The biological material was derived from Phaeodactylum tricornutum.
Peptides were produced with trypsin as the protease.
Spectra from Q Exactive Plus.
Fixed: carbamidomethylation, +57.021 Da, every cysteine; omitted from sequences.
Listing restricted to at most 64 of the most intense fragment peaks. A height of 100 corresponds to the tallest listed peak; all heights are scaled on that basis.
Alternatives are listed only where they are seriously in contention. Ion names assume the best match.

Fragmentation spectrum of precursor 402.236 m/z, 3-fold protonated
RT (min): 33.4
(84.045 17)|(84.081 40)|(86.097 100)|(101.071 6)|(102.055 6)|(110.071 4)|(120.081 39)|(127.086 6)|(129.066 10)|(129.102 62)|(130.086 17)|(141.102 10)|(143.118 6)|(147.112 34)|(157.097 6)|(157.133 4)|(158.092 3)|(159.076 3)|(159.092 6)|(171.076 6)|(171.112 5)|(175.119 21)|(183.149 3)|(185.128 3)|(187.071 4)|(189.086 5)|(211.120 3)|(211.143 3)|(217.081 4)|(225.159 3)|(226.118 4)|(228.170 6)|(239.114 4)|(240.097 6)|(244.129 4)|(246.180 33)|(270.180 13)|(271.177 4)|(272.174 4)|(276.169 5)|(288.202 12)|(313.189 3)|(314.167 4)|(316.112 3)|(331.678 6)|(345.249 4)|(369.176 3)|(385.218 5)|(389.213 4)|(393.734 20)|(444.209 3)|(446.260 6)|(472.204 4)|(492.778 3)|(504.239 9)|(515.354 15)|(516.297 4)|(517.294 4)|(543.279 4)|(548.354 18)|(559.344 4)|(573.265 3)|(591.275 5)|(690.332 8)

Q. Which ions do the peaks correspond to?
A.
84.045,immonium E-H2O
84.081,immonium K-NH3
86.097,immonium L/I
102.055,immonium E
120.081,immonium F
129.102,y1-H2O
130.086,y1-NH3
147.112,y1
228.170,y2-H2O
246.180,y2
270.180,int GVL
276.169,b2
316.112,int EEG
345.249,y3
444.209,int KEEG
515.354,y5
573.265,b5-H2O
591.275,b5

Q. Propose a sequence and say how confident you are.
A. FKEEGVLGVVK (0.99)

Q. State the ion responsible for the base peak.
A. The peak at m/z 86.097 is immonium L/I: the immonium ion of leucine or isoleucine.

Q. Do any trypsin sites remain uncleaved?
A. Missed sites: 1, after K2.

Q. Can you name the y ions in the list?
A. y1, y2, y3 and y5.

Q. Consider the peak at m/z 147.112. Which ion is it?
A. The peak at m/z 147.112 is the ion y1, which here means the last residue (K), charge 1+.